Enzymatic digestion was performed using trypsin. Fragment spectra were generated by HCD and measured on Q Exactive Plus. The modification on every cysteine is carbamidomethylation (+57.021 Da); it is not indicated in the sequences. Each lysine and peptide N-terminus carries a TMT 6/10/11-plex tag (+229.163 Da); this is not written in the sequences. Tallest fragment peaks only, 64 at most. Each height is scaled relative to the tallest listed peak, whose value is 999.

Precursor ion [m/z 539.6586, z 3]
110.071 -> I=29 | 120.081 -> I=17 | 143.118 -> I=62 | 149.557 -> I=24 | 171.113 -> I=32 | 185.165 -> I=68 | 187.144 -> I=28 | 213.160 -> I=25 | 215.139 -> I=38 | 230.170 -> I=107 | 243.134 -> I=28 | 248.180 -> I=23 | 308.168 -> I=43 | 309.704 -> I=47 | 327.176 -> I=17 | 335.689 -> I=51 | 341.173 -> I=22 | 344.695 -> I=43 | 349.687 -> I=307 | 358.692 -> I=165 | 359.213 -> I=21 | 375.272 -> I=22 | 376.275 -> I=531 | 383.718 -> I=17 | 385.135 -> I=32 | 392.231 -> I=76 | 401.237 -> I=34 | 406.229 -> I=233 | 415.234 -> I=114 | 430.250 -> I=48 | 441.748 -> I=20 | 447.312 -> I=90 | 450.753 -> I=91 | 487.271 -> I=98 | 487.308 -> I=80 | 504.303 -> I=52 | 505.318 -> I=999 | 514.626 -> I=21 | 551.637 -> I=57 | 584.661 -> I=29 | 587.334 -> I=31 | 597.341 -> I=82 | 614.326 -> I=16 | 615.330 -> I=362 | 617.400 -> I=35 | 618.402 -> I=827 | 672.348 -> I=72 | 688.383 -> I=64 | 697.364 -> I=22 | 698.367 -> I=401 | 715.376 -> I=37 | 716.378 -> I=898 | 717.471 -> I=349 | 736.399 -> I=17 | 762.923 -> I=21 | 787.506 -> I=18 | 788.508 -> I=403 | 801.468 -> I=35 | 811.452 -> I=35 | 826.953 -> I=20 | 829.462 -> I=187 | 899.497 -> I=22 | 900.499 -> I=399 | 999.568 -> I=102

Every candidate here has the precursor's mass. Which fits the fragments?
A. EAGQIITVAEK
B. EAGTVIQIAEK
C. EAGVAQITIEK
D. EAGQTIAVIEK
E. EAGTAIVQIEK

Choice D (EAGQTIAVIEK). Matching b and y ions: 6 for A, 5 for B, 8 for C, 14 for D and 8 for E.

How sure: 99%
Assignments:
* 143.12 = internal AV-CO
* 171.11 = internal AV
* 185.17 = internal VI-CO
* 187.14 = internal TI-CO
* 213.16 = internal VI
* 215.14 = internal TI
* 230.17 = cleaved tag
* 243.13 = internal IE
* 309.70 = y3^2+
* 359.21 = b1
* 376.28 = y1
* 430.25 = b2
* 487.27 = b3
* 487.31 = y2-H2O
* 505.32 = y2
* 587.33 = a4
* 615.33 = b4
* 618.40 = y3
* 688.38 = a5
* 698.37 = b5-H2O
* 716.38 = b5
* 717.47 = y4
* 788.51 = y5
* 801.47 = a6
* 811.45 = b6-H2O
* 829.46 = b6
* 900.50 = b7
* 999.57 = b8